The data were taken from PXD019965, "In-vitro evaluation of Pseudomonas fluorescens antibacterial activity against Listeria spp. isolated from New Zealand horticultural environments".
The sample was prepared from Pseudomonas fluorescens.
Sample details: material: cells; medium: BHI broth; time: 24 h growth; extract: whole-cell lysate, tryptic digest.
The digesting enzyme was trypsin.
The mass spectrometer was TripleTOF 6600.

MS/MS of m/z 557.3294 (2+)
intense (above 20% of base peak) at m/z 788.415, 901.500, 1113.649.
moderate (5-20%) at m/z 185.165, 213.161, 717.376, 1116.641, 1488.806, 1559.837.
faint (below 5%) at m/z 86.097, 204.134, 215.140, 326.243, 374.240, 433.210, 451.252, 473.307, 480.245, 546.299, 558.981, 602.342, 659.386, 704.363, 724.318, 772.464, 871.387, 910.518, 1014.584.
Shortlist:
1. VLLADEVGLGK, 99%
PTMs: none
Chemical formula: C50H88N12O16
Calculated mass: 1112.6441 Da
Share of listed intensity explained: 84%
Cleavages seen: 7 of 10
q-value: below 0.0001
From protein: RNA polymerase-associated protein RapA (rapA, Q3KGV8)
Protein's organism: Pseudomonas fluorescens
Order taken from the database: D5-E6, G8-L9, G10-K11
Fragment matches:
204.134,y2+
374.240,y4+
473.307,y5+
717.376,y7+
788.415,y8+
901.500,y9+
451.252,y9++
1014.584,y10+
213.161,b2+
326.243,b3+
910.518,b9+
185.165,a2+
1113.649,precursor+
86.097,imm(L/I)